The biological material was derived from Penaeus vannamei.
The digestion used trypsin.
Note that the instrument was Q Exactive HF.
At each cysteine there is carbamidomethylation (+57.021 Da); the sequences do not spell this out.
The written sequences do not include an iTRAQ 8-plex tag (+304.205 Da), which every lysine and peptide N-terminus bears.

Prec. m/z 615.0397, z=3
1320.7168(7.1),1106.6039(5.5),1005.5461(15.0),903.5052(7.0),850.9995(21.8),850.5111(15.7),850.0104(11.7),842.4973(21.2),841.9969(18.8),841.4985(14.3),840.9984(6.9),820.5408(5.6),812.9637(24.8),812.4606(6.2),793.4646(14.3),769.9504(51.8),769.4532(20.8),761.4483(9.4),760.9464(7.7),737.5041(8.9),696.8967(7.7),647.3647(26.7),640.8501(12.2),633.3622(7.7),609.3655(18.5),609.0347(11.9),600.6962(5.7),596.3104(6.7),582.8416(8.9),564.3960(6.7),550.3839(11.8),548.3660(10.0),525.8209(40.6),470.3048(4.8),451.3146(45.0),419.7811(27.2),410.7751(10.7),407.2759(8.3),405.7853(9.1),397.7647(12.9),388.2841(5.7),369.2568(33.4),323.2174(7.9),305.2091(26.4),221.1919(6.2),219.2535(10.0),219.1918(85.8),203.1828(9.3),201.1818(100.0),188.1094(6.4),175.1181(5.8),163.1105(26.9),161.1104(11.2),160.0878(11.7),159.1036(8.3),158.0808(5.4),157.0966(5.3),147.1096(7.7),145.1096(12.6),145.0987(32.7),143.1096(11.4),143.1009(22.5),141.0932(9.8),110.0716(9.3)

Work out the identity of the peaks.
451.31 is y1, 550.38 is y2, 793.46 is y4, 1005.55 is y6, 1106.60 is y7, 737.50 is b1, 369.26 is b1^2+, 419.78 is b2^2+, 525.82 is b4^2+, 582.84 is b5^2+, 647.36 is b6^2+, 696.90 is b7^2+, 820.54 is b2-H2O, 410.78 is b2-H2O^2+, 609.03 is precursor-H2O^3+, 609.37 is precursor-NH3^3+, 305.21 is tag ion

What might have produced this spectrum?
KTPDNEVK - secure

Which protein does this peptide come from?
Catenin delta-2 (C7M84_003035, A0A423TP76), residues 79 to 86.